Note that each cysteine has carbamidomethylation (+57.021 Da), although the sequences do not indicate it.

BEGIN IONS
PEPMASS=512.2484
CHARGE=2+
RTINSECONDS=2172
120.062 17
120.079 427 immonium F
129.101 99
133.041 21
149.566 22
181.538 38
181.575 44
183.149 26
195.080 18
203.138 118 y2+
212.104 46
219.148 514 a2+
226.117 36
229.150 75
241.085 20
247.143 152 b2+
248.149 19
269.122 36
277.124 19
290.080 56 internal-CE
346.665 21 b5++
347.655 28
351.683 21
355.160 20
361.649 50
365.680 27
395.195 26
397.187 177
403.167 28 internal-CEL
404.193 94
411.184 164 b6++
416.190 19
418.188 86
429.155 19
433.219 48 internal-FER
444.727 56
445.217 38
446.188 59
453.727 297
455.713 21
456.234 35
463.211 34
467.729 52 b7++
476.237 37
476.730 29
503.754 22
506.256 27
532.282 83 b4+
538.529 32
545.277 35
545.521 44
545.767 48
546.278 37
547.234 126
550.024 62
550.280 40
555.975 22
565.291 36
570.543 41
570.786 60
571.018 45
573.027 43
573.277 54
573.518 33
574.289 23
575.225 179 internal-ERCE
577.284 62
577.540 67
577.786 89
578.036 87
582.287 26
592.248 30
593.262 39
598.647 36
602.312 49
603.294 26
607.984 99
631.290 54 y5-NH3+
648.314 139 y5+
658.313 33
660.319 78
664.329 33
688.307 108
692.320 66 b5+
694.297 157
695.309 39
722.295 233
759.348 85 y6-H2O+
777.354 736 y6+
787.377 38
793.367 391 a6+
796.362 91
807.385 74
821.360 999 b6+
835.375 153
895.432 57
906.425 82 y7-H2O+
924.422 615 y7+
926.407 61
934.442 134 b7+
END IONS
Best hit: VFERCELA
Posterior probability: 0.99
Modified residues: only the fixed ones | Calculated mass: 1022.4855 Da | Explained intensity: 54% | Bonds covered: 7 of 7 | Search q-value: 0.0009 | From protein: Lysozyme C (LYZ, P61626) | Species: Homo sapiens | Precursor neutral mass: 1022.482 Da | Residues whose order the peaks leave open: none

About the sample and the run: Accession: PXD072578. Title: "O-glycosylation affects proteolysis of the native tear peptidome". The sample analysed here came from Homo sapiens. Conditions of this sample: material: tear fluid; extract: endogenous peptides (10 kDa filtrate). Protease treatment was omitted before the peptides were measured. Data were collected with HCD fragmentation on Orbitrap Eclipse.